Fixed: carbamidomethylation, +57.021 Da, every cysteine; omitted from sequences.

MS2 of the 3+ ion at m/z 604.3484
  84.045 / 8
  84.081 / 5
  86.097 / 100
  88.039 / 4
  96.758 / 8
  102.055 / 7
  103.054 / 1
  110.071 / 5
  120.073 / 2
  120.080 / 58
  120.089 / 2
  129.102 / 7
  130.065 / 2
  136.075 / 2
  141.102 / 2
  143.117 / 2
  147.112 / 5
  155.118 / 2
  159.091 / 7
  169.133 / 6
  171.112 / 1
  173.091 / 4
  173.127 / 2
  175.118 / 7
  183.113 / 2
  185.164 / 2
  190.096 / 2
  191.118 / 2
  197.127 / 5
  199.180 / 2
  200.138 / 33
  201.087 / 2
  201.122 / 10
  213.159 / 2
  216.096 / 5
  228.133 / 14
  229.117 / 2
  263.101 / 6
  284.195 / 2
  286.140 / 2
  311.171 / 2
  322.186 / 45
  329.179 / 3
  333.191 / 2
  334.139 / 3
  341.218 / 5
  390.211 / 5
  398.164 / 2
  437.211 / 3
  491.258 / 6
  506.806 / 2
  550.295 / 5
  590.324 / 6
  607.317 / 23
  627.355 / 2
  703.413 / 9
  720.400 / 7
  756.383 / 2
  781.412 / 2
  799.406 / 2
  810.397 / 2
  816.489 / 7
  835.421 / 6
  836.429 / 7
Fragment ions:
imm. L/I 86.10
y6 703.41
imm. E-H2O 84.05
y1-H2O 129.10
y7 816.49
imm. W 159.09
imm. E 102.06
y5 590.32
y4 491.26
y1 147.11
y3 390.21
imm. K-NH3 84.08
a2 143.12
b3 284.20
y2 333.19
b8 799.41
y9++ 506.81
b8-H2O 781.41
b2 171.11
Candidate peptides:
* LGILEEGSPVILVTGWK [99%]
Modifications: none
Elemental formula: C85H139N19O24
Calculated mass: 1810.0240 Da
Explained intensity: 37%
Measured neutral mass: 1810.023 Da
Stretches of unproven order: L1-G2, L4-S8, P9-V10
Another precursor seems to contribute: NIINTAEAFDLGLDFR/3 at m/z 603.64, with y1 175.12, b2 228.13, y2 322.19, b3 341.22, y3 437.21, y4 550.30, y5 607.32, y6 720.40, b7 756.38, y7 835.42

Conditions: Sample source (organism): Trichoplax sp. H2. Sample details: material: whole animals. Protein digestion was performed with trypsin. Spectra from Q Exactive, fragmentation method HCD.